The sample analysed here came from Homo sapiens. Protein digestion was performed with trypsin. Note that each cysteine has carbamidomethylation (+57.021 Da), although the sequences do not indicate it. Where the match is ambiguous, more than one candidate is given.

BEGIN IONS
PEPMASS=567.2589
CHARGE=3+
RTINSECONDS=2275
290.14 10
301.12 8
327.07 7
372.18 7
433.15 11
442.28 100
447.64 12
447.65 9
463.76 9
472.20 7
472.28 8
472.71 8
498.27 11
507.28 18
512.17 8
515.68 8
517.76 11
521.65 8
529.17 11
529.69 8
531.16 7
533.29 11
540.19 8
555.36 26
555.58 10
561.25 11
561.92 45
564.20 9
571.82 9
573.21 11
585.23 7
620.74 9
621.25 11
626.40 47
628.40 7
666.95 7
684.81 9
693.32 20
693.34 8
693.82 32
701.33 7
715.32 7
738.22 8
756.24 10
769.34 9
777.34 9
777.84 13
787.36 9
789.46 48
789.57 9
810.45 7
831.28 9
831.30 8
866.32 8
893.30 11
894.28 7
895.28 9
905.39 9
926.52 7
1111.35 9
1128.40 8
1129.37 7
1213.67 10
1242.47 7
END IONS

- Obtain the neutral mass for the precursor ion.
  The value is 1698.755 Da, the product of (m/z − 1.00728) and 3.

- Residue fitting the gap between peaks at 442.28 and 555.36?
  The gap equals 113.08 and corresponds to leucine or isoleucine (L/I), which has a residue mass of 113.08.

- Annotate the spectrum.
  [(442.28, "y4"), (555.36, "y5"), (626.40, "y6"), (789.46, "y7"), (926.52, "y8"), (463.76, "y8^2+"), (507.28, "y9^2+"), (693.32, "y11^2+"), (573.21, "b8^2+"), (498.27, "y9-H2O^2+"), (777.84, "y12-NH3^2+"), (756.24, "b5-H2O"), (893.30, "b6-H2O"), (894.28, "b6-NH3"), (447.65, "b6-NH3^2+"), (564.20, "b8-H2O^2+"), (620.74, "b9-H2O^2+"), (561.25, "parent-H2O^3+"), (693.82, "y11^2+ isotope")]

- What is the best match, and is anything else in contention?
  QWY[Phospho]ESHYALPLGR
Est. probability: 0.99

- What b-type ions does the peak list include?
  b8.

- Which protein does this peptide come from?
  Small ribosomal subunit protein eS8 (RPS8, P62241), residues 111 to 123.